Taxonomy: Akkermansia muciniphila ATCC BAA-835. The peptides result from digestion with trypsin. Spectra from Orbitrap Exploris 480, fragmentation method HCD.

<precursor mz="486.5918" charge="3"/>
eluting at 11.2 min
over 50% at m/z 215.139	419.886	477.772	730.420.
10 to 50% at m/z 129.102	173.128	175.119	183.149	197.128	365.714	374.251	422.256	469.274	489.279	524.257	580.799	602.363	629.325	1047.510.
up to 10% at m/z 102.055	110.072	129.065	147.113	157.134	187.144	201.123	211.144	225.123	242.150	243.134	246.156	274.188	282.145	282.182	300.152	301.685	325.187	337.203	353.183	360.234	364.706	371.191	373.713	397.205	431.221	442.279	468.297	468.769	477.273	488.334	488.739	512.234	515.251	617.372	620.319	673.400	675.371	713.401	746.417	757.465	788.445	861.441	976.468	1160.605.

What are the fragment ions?
y1 +R at 175.119; y3 +GK at 360.234; y4 +K at 488.334; y5 +E at 617.372; y6 +E at 746.417; y6 2+ at 373.713; y7 +D at 861.441; y7 2+ at 431.221; y8 +D at 976.468; y8 2+ at 488.739; y9 +A at 1047.510; y9 2+ at 524.257; y10 2+ +L at 580.799; y11 2+ +P at 629.325; y11 3+ at 419.886; b2 +SL at 201.123; y6-H2O 2+ at 364.706; y9-H2O 2+ at 515.251; y11-H2O 2+ at 620.319; a2 at 173.128; int PLA at 282.182; int PLAD at 397.205; int PLADD at 512.234; imm(E) at 102.055

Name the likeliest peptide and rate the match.
SLPLADDEEKGKR
Confidence: high, 99%